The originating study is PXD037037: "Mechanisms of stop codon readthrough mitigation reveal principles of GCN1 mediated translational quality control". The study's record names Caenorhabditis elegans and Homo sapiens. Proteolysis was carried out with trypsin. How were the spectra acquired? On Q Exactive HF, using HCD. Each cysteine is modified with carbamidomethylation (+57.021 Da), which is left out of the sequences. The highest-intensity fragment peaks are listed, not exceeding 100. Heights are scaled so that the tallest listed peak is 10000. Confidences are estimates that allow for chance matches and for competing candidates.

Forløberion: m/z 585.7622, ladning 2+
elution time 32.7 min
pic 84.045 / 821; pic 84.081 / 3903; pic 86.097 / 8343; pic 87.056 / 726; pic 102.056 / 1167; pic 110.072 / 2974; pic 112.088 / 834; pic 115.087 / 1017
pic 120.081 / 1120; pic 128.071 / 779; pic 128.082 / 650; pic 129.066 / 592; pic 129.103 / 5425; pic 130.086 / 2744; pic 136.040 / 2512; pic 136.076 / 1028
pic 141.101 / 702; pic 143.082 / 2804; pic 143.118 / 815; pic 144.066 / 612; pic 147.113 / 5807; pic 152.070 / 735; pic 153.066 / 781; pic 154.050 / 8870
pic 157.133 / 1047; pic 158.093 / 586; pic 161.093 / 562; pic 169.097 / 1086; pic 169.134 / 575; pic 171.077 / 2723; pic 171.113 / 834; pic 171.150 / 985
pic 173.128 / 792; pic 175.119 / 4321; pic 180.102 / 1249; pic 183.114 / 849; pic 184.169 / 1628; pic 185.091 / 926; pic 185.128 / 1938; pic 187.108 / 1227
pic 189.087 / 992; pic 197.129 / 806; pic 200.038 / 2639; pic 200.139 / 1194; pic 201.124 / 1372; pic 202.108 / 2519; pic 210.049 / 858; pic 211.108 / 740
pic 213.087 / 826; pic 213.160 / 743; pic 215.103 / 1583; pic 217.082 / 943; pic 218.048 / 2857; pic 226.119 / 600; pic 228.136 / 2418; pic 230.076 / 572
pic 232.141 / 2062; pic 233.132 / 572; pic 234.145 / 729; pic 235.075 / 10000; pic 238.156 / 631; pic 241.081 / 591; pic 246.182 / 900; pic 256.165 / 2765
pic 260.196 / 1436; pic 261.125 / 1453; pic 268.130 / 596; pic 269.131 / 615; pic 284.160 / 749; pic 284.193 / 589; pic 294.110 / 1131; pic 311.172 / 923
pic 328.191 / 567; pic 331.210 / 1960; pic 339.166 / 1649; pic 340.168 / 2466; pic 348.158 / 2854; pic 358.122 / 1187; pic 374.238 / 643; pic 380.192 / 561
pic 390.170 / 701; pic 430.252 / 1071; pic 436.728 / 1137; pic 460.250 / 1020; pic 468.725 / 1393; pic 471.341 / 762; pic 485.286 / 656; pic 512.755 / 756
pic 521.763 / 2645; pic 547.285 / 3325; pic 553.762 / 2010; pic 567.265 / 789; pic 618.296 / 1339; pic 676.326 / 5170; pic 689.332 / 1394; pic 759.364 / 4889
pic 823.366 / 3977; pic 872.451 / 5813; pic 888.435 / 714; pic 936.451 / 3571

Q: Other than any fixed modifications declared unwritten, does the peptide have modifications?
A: Yes. Modification(s): oxidation on M2 and oxidation on M4.

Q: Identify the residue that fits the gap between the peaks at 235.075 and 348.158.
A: Taking the difference yields 113.083, in agreement with leucine or isoleucine (L/I), residue mass 113.084.

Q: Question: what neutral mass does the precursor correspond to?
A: A neutral mass of 1169.510 Da follows from (m/z − 1.00728) × 2.

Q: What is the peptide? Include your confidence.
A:
* SM[+15.9949]IM[+15.9949]ESEVGR - 0.99

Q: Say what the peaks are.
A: 175.12 = y1; 232.14 = y2; 331.21 = y3; 460.25 = y4; 547.29 = y5; 676.33 = y6; 823.37 = y7; 936.45 = y8; 468.73 = y8 2+; 235.08 = b2; 348.16 = b3; 158.09 = y1-NH3; 759.36 = y7-CH4SO; 872.45 = y8-CH4SO; 436.73 = y8-CH4SO 2+; 171.08 = b2-CH4SO; 284.16 = b3-CH4SO; 553.76 = precursor-CH4SO 2+; 390.17 = internal-IM[+15.9949]E; 84.05 = Imm-E-H2O; 86.10 = Imm-L/I; 102.06 = Imm-E; 112.09 = Imm-R-NH3

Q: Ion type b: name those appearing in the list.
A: b2 and b3.

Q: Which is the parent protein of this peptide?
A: Protein containing ALS2cr12 (ALS2CR12) signature (B0507.8, Q22882, Caenorhabditis elegans), residues 130 to 139.